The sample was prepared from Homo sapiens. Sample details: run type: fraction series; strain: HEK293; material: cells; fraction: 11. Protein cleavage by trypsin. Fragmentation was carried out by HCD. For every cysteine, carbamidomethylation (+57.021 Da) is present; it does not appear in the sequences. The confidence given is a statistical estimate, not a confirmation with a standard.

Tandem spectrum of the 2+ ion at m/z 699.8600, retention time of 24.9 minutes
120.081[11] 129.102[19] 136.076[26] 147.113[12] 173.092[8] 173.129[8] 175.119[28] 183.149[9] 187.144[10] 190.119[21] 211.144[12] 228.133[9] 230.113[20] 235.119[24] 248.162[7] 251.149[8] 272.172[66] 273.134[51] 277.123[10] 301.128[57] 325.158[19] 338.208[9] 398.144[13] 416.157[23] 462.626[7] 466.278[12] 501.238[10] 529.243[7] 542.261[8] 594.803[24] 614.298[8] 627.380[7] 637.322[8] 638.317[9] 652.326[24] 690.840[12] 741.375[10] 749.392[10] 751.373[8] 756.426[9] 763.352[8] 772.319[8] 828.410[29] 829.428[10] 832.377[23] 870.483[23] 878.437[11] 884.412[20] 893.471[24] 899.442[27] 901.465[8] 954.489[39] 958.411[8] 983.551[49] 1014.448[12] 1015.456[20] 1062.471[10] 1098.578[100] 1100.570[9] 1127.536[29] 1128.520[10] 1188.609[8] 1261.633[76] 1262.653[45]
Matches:
- HYDLNQ(deam)LLEPR | probable, 95%
Mass error: +8.2 ppm
Source protein: Nuclear pore complex protein Nup98-Nup96 (NUP98, P52948)
Protein positions: 1503-1513
Taxon: Homo sapiens
Precursor neutral mass: 1397.705 Da
Labelled peaks:
mz,ion
1098.578,y9
1261.633,y10
272.172,y2
301.128,b2
273.134,a2
983.551,y8
1127.536,b9
175.119,y1
136.076,imm Y
416.157,b3
398.144,b3-H2O
690.840,precursor-H2O++
228.133,int(LN)
756.426,y6
772.319,b6
529.243,b4
627.380,y5